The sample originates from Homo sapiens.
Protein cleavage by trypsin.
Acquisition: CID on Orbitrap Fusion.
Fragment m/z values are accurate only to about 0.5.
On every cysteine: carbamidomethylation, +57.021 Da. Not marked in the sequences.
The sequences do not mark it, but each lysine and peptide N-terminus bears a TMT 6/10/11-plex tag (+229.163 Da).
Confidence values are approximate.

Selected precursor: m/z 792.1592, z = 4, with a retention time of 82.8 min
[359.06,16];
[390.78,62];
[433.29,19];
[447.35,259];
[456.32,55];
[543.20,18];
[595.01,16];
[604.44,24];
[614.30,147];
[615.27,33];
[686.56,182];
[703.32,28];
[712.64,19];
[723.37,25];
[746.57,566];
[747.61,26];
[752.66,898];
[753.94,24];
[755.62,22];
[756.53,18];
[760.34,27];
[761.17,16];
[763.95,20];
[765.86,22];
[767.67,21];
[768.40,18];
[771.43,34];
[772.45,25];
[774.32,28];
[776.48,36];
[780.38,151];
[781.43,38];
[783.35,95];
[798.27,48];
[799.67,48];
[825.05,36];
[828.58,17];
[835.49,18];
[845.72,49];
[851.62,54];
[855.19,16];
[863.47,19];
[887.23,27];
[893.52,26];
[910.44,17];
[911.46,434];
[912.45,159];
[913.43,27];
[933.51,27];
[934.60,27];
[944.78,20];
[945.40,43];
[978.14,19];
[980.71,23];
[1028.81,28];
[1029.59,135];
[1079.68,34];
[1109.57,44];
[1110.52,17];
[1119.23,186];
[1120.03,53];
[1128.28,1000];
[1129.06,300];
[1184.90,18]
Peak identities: {"456.32": "b2", "614.30": "b4", "615.27": "b4 isotope", "686.56": "y21 3+", "752.66": "y23 3+", "780.38": "b6-H2O", "781.43": "b6-H2O isotope", "798.27": "b6", "893.52": "b7-H2O", "911.46": "b7", "912.45": "b7 isotope", "933.51": "y9", "1079.68": "y22 2+", "1109.57": "b9", "1110.52": "b9 isotope", "1119.23": "y23-H2O 2+", "1128.28": "y23 2+"}
Proposed peptide: EPSAPSIPTPAYQSSPAGGHAPTPPTPAPR - confident, 99%
Mass error: -0.5 ppm | Explained intensity: 58% | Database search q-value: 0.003 | From protein: Programmed cell death 6-interacting protein (PDCD6IP, Q8WUM4) | Position in protein: 716-745 | Residues the ladder does not order: E1-P2, S3-A4, P5-S6, P10-A21, P22-R30